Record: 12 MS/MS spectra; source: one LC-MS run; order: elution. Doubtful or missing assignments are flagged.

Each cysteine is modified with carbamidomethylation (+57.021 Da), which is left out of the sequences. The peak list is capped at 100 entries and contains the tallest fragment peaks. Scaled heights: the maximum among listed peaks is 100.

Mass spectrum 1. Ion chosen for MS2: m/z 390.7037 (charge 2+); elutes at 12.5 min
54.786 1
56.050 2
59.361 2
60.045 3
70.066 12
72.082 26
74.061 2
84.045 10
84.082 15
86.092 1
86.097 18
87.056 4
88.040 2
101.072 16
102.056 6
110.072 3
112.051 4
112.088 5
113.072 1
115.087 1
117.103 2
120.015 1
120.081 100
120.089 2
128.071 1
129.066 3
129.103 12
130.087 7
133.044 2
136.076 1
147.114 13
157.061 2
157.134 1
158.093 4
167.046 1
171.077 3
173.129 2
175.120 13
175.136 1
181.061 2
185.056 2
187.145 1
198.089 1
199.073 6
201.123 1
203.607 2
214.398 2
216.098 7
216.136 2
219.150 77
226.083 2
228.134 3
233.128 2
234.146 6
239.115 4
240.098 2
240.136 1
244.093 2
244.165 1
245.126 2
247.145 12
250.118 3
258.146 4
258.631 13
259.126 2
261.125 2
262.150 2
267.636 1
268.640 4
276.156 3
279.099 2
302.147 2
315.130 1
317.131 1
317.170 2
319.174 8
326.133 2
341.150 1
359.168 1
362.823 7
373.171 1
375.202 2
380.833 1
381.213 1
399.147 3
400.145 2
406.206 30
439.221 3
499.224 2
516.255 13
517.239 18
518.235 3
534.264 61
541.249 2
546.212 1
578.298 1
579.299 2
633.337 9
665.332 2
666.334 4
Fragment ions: 175.120 is y1; 262.150 is y2; 319.174 is y3; 406.206 is y4; 203.607 is y4++; 534.264 is y5; 267.636 is y5++; 633.337 is y6; 317.170 is y6++; 247.145 is b2; 375.202 is b3; 158.093 is y1-NH3; 245.126 is y2-NH3; 302.147 is y3-NH3; 516.255 is y5-H2O; 517.239 is y5-NH3; 258.631 is y5-H2O++; 259.126 is y5-NH3++; 219.150 is a2; 198.089 is internal-QS-H2O; 216.098 is internal-QS; 228.134 is internal-VQ; 60.045 is imm S; 72.082 is imm V; 84.045 is imm Q-NH3; 101.072 is imm Q; 112.088 is imm R-NH3; 120.081 is imm F
Match: FVQSGSR
Probability correct: 80%
Other contenders: another sequence or form 20%

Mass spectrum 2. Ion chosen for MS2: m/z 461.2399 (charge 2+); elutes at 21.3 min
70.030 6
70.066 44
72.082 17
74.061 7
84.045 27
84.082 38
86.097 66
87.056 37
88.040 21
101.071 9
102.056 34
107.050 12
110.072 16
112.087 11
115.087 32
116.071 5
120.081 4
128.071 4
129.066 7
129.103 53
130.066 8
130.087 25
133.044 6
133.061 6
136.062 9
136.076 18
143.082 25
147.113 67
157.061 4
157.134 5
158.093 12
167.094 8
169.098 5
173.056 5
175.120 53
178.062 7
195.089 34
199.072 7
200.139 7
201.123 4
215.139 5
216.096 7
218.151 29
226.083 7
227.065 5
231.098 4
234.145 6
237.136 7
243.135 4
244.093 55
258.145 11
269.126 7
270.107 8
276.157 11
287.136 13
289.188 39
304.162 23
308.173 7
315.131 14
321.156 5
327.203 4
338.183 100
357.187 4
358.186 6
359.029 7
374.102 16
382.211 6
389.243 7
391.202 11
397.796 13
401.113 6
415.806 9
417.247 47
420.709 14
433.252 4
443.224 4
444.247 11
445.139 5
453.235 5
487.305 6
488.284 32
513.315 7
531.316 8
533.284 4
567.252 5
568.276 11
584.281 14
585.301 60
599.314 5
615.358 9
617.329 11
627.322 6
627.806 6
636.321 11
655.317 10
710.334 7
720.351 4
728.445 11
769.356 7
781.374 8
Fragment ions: -
Match: not identified

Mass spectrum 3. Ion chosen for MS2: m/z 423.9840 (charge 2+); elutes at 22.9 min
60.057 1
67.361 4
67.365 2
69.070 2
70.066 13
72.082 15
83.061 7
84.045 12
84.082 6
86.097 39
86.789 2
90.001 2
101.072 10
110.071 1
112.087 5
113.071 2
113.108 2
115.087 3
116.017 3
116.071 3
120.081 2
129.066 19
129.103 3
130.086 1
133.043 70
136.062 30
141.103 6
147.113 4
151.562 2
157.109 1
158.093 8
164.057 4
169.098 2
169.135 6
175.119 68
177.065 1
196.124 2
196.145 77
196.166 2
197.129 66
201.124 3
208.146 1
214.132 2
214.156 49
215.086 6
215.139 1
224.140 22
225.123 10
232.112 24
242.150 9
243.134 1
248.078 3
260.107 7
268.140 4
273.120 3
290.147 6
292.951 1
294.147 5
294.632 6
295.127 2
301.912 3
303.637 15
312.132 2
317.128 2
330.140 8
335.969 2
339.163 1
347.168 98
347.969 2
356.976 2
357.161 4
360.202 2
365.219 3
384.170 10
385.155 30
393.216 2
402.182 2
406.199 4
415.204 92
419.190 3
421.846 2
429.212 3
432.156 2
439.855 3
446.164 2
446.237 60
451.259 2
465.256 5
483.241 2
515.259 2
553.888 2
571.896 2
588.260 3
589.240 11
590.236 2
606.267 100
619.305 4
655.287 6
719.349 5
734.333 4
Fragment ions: -
Match: no reliable match

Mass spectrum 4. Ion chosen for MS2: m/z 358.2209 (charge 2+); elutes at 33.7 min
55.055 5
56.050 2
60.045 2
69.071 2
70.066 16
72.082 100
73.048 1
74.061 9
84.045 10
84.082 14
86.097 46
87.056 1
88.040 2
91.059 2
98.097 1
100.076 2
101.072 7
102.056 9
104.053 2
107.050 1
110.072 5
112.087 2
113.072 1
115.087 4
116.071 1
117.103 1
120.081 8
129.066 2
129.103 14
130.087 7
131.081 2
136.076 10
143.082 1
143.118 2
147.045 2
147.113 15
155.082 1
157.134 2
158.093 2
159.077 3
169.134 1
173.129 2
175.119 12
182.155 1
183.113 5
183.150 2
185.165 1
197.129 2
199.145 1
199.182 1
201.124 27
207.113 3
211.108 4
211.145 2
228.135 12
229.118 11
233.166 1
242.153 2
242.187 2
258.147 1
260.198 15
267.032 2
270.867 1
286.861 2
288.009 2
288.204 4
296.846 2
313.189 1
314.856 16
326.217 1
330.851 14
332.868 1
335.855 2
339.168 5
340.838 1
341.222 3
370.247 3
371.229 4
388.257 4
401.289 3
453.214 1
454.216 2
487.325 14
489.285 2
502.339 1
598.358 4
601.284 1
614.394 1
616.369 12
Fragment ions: -
Match: none found

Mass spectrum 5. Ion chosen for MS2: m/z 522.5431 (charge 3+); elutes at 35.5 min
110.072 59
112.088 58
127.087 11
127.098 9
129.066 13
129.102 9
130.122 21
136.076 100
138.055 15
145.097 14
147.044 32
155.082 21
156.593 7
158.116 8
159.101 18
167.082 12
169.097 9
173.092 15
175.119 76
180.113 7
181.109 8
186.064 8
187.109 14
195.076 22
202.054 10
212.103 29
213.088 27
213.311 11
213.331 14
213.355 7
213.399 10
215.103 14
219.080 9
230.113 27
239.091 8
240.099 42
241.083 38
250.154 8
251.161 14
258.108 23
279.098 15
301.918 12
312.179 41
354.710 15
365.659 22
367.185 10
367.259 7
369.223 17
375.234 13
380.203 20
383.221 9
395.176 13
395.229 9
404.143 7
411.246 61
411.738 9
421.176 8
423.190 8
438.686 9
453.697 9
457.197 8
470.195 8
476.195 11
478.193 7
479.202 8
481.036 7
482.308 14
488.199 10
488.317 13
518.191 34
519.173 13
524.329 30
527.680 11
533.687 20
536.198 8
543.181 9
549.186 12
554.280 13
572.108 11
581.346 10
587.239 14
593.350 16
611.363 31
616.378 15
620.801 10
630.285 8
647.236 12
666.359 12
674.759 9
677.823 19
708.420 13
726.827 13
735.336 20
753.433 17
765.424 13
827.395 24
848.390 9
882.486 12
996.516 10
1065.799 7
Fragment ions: -
Match: not identified

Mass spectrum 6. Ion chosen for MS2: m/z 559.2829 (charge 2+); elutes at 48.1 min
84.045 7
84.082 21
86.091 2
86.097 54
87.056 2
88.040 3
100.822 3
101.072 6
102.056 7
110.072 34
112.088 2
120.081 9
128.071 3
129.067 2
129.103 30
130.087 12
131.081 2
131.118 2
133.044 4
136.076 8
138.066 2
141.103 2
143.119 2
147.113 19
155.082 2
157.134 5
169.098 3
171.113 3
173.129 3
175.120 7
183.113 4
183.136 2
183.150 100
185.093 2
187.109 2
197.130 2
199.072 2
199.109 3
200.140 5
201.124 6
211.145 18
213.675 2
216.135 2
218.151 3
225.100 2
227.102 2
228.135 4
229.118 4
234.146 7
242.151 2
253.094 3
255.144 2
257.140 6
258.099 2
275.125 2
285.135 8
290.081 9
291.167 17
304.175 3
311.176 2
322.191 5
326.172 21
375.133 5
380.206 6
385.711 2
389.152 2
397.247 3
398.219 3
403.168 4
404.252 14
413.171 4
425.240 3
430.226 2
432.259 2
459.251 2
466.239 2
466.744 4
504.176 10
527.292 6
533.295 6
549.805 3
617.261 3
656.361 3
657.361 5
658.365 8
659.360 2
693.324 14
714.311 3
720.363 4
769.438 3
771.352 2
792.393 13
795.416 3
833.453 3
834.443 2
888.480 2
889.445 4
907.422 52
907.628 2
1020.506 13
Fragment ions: -
Match: unassigned

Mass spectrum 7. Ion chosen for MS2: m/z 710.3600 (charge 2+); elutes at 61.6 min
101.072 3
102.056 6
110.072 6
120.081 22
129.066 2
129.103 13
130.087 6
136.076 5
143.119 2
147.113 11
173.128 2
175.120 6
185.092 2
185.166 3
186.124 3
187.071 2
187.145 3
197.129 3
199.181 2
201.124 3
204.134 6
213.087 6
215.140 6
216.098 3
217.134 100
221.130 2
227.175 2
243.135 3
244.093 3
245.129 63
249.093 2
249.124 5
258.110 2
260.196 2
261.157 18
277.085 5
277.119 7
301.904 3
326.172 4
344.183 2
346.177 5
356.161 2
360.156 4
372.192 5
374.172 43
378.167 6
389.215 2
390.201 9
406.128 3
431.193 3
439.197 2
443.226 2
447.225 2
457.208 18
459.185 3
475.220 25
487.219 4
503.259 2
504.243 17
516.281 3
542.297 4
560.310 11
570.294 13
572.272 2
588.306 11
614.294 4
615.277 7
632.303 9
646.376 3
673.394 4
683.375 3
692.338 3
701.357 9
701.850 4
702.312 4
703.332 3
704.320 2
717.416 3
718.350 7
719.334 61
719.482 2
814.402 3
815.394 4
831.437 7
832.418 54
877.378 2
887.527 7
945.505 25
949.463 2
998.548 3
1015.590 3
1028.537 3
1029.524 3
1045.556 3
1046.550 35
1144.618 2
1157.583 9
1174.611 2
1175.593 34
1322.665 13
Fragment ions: -
Match: unknown

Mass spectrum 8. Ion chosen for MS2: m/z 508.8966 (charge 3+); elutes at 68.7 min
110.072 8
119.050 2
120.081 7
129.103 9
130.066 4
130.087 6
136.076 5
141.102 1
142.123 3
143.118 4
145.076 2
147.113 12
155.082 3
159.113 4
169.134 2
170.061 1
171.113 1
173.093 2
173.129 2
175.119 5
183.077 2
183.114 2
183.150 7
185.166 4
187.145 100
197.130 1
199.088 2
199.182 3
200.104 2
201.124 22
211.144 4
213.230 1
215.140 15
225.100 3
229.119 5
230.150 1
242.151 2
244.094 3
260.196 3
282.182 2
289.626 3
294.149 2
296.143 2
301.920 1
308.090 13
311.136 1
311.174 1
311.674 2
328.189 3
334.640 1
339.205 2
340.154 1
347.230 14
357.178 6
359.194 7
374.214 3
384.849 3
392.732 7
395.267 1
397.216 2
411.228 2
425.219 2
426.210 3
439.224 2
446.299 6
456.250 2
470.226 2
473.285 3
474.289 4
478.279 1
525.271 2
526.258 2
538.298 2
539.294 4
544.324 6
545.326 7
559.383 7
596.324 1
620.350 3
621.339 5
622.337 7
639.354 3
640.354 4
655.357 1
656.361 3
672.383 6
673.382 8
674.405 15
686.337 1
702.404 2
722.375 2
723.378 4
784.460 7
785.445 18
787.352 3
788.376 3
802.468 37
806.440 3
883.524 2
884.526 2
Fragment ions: -
Match: no peptide assigned
Several fragments fit a peptide of similar m/z: TIQDLVSLK [z=2] - 147.113 is y1; 215.140 is b2; 260.196 is y2; 347.230 is y3; 446.299 is y4; 559.383 is y5; 674.405 is y6; 802.468 is y7

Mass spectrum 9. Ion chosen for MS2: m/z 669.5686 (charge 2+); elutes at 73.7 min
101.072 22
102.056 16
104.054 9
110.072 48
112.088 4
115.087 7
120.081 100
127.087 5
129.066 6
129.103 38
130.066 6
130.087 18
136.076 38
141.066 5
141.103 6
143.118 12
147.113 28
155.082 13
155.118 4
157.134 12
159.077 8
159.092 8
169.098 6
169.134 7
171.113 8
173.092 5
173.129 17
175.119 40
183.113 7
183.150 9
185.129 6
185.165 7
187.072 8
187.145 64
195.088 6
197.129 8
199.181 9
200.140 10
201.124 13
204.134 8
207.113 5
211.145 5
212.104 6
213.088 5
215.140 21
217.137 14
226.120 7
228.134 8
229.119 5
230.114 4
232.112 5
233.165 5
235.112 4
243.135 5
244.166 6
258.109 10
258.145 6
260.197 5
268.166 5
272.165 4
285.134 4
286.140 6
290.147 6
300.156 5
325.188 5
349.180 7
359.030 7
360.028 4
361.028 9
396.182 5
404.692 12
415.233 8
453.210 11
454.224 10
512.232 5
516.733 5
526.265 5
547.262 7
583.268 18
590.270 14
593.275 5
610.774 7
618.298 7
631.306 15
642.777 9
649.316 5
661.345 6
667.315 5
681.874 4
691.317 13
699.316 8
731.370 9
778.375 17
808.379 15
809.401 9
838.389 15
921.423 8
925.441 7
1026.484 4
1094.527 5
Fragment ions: -
Match: no confident match

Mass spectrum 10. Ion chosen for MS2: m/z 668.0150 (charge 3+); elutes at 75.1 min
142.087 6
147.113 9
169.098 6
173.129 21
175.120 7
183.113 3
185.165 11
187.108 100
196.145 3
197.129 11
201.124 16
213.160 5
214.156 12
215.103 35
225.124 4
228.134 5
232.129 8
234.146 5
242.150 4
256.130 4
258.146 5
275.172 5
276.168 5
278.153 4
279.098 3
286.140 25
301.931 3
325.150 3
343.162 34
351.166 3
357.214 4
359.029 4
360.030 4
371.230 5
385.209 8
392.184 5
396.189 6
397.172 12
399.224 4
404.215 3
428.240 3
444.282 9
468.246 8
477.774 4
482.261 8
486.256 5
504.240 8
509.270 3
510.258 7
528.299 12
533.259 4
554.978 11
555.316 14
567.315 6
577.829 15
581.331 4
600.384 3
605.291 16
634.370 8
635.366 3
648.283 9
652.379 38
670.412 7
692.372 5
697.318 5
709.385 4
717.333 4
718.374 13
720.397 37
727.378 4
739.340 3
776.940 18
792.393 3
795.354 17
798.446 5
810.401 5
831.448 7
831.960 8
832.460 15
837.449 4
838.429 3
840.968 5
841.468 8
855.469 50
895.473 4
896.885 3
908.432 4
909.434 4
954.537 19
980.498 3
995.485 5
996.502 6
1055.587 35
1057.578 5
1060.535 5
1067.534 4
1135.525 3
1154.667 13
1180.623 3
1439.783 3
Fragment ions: -
Match: unknown

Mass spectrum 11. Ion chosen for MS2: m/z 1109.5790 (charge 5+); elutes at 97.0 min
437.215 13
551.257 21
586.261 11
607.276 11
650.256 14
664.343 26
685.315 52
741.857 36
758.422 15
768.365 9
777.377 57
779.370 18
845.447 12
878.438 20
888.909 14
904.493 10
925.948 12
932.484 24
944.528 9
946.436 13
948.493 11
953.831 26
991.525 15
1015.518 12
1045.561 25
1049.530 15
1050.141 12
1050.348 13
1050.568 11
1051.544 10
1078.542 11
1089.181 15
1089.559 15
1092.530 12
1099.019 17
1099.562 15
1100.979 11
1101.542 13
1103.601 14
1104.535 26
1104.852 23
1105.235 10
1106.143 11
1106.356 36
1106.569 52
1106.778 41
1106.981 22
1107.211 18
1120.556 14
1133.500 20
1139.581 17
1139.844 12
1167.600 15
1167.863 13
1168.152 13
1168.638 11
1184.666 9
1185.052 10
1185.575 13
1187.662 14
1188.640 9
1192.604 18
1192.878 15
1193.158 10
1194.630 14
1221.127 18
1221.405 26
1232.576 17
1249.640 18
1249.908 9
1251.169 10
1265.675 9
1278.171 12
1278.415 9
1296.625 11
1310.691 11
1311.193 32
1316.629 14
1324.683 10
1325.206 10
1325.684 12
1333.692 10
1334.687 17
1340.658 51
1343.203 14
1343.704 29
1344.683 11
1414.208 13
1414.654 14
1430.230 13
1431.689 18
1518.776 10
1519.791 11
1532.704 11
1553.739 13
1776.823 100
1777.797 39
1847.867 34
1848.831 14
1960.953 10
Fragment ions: -
Match: unidentified

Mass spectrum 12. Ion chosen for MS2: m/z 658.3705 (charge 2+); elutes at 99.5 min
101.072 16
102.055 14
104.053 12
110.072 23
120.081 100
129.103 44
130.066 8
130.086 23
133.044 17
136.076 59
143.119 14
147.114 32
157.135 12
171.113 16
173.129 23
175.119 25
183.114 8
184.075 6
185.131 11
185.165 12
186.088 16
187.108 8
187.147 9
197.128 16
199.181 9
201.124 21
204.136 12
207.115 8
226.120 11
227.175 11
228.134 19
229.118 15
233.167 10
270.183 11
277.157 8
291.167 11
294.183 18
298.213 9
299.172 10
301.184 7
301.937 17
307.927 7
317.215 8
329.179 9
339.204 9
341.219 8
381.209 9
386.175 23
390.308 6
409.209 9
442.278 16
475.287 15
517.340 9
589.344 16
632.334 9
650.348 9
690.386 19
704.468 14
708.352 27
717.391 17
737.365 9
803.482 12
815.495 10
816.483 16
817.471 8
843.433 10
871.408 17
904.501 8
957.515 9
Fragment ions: -
Match: none found

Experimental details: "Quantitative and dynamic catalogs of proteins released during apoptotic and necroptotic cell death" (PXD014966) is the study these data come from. Taxon: Homo sapiens. The sample: time: 7 h; method: label-free. The proteins had been digested by trypsin. The experiment used HCD for fragmentation.